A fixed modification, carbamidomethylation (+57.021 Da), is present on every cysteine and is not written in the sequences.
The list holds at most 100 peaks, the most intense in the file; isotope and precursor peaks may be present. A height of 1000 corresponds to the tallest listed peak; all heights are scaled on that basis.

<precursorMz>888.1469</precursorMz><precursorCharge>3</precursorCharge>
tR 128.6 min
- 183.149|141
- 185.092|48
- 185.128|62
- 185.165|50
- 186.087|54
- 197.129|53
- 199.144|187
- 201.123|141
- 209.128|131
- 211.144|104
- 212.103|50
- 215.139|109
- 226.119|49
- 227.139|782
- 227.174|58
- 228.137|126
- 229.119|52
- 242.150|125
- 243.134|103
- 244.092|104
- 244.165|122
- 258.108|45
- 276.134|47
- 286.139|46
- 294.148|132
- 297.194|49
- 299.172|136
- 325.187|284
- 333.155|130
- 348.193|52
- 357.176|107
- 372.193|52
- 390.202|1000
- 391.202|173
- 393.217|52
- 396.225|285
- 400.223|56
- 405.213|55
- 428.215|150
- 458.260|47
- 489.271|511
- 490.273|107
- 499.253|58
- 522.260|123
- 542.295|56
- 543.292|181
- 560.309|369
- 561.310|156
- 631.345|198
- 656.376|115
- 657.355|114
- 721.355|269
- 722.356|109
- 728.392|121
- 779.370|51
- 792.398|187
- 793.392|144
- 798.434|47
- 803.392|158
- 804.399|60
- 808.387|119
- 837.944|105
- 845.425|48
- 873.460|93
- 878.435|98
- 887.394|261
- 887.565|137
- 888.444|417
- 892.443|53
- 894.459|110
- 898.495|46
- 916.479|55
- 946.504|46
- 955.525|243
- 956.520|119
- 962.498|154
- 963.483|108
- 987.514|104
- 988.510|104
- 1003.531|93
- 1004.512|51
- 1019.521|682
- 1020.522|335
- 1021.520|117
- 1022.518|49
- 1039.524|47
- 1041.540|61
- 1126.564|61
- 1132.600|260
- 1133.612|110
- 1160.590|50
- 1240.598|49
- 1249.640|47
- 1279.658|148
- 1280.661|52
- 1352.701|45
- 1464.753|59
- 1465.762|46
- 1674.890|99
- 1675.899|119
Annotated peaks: nothing assigned
Best hit: unknown

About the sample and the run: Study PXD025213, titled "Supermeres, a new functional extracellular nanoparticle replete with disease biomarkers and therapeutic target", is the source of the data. Organism: Homo sapiens. Digestion: trypsin. Peptides were fragmented with HCD and the spectra were recorded on Q Exactive Plus.